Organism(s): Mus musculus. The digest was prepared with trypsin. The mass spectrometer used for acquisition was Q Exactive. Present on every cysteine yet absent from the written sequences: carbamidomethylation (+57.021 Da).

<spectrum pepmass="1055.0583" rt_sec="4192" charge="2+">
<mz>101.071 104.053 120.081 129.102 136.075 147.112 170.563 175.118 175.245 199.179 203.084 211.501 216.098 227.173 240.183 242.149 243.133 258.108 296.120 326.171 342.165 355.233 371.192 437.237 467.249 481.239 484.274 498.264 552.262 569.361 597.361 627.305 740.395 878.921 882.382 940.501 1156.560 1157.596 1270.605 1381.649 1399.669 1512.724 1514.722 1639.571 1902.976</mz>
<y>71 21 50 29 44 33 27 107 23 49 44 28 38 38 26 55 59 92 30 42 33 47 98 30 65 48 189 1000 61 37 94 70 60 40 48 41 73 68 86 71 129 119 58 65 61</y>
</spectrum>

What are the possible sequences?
{"LLQEILENSESLLEPPER": "confident"}

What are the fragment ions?
y4	498.264
b4	484.274
y12	1399.669
y13	1512.724
y1	175.118
int. LQE	371.192
b5	597.361
int. QE	258.108
y11	1270.605
y10	1156.560
immonium Q	101.071
y12-H2O	1381.649
y5	627.305
b4-NH3	467.249
y6	740.395
int. EI	243.133
int. LQ	242.149
a2	199.179
y4-NH3	481.239
b3	355.233
y8	940.501
b2	227.173
a5	569.361
int. LEPP	437.237

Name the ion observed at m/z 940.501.
m/z: 940.501 | Ion: y8 | Description: the last 8 residues (SLLEPPER), charge 1+

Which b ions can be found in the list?
b2, b3, b4 and b5.

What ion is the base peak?
For m/z 498.264, the assignment is y4: the last 4 residues (PPER), charge 1+.